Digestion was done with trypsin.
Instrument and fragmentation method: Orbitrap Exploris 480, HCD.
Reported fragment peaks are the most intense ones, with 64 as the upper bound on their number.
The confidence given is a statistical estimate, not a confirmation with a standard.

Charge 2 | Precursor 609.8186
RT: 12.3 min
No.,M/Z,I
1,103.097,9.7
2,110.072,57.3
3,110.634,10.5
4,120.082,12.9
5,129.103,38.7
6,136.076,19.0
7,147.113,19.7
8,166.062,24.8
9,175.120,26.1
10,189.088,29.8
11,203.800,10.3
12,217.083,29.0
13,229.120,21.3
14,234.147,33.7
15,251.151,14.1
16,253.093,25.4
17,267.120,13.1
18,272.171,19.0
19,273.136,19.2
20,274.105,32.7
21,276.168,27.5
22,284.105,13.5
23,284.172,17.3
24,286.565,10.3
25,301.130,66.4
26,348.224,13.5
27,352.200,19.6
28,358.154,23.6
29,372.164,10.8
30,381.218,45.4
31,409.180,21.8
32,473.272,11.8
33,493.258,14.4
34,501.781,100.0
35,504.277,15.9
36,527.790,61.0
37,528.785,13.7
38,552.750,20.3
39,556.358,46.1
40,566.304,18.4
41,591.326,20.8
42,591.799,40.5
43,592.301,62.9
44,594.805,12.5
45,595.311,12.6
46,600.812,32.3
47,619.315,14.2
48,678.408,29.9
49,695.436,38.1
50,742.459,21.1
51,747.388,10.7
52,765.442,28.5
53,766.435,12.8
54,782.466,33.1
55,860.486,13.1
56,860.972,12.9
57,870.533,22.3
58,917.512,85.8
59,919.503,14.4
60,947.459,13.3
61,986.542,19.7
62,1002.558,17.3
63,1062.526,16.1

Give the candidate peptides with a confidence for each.
1. SEGYSPVARPR 99%

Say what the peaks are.
| m/z | ion |
|---|---|
| 175.12 | y1 |
| 272.17 | y2 |
| 695.44 | y6 |
| 348.22 | y6++ |
| 782.47 | y7 |
| 473.27 | y8++ |
| 1002.56 | y9 |
| 501.78 | y9++ |
| 566.30 | y10++ |
| 217.08 | b2 |
| 274.11 | b3 |
| 947.46 | b9 |
| 678.41 | y6-NH3 |
| 765.44 | y7-NH3 |
| 493.26 | y9-NH3++ |
| 189.09 | a2 |
| 600.81 | parent-H2O++ |
| 136.08 | immonium Y |

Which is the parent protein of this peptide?
Type II and III secretion system protein (C3Y92_17055, A0A4P6HNM2, Solidesulfovibrio carbinolicus), residues 59 to 69.

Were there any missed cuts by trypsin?
The peptide contains none.

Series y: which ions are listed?
y1, y2, y6, y7, y8, y9 and y10.

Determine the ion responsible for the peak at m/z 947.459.
The peak at m/z 947.459 is assigned to b9, which represents the first 9 residues (SEGYSPVAR), charge 1+.